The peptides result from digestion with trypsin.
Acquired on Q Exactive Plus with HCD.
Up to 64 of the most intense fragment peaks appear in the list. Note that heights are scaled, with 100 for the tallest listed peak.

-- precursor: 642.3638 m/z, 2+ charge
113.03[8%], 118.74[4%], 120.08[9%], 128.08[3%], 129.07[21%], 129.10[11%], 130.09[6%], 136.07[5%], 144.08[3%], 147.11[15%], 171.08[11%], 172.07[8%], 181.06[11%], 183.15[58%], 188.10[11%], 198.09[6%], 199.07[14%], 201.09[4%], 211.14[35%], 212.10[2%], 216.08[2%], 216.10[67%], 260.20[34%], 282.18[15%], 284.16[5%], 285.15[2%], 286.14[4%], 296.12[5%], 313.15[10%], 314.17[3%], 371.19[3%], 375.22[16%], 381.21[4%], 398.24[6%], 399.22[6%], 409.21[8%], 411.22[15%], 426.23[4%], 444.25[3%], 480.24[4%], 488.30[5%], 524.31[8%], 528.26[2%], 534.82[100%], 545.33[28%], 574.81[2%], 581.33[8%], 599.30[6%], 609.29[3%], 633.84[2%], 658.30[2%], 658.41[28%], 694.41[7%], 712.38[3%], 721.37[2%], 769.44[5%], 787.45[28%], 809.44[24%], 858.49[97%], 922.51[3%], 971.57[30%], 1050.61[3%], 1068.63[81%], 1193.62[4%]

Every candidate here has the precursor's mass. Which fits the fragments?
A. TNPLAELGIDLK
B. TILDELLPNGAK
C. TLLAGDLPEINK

A (TNPLAELGIDLK). Tally of matched b and y ions: 14 for A, 1 for B and 1 for C.

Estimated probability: 0.99
Annotation: y1-H2O (129.10) | y1-NH3 (130.09) | y1 (147.11) | internal PL-CO (183.15) | a2 (188.10) | b2-H2O (198.09) | b2-NH3 (199.07) | internal AE (201.09) | internal PL (211.14) | internal NP (212.10) | b2 (216.10) | y2 (260.20) | internal PLA (282.18) | a3 (285.15) | internal GID (286.14) | b3-NH3 (296.12) | b3 (313.15) | internal LAE (314.17) | internal AELG (371.19) | y3 (375.22) | a4 (398.24) | internal LGID (399.22) | b4-NH3 (409.21) | internal PLAE (411.22) | b4 (426.23) | b5-NH3 (480.24) | y4 (488.30) | internal PLAEL (524.31) | y10++ (534.82) | y5 (545.33) | internal PLAELG (581.33) | b6-NH3 (609.29) | precursor-NH3++ (633.84) | y6 (658.41) | y7-H2O (769.44) | y7 (787.45) | y8 (858.49) | y9 (971.57) | y10-H2O (1050.61) | y10 (1068.63)